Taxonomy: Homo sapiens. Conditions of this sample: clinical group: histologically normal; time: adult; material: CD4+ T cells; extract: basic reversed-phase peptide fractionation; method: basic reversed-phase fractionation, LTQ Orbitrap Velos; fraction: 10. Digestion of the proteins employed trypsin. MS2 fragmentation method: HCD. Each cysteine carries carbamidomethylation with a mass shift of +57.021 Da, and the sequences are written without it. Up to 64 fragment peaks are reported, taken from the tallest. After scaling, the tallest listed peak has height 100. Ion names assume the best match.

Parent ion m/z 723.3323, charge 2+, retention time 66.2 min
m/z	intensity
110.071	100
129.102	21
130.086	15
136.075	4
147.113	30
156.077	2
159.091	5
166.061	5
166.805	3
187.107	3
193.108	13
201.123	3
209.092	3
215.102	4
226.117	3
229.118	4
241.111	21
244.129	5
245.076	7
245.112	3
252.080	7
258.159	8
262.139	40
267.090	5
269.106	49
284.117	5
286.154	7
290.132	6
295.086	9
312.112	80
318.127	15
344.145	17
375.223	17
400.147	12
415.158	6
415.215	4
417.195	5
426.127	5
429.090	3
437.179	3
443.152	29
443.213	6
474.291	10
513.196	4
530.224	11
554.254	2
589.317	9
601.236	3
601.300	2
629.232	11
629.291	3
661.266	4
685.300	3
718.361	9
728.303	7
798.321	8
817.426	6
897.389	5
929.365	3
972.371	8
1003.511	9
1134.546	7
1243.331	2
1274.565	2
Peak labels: y1 147.113; y2 262.139; y3 375.223; y4 474.291; y5 589.317; y6 718.361; y7 817.426; y8 1003.511; y9 1134.546; b2 312.112; b3 443.152; b4 629.232; b5 728.303; b7 972.371; y1-H2O 129.102; y1-NH3 130.086; y2-H2O 244.129; y2-NH3 245.112; y5-H2O^2+ 286.154; a2 284.117; a3 415.158; a4 601.236; internal DV-CO 187.107; internal VE-CO 201.123; internal DV 215.102; internal VE 229.118; internal HM-CO 241.111; internal ED 245.076; internal HM 269.106; internal MW-CO 290.132; internal MW 318.127; internal VED 344.145; internal MWV 417.195; internal VEDV 443.213; internal WVED 530.224; internal HMWV 554.254; immonium H 110.071; immonium W 159.091
Peptide candidates: {"[+43.0058]-MHMWVEDVLDK": "99%"}
PTMs: carbamylation on the N-terminus
Chemical formula: C63H96N16O19S2
Intensity explained: 83%
Protein match: Prenylcysteine oxidase 1 (PCYOX1, Q9UHG3)
Order taken from the database: M1-H2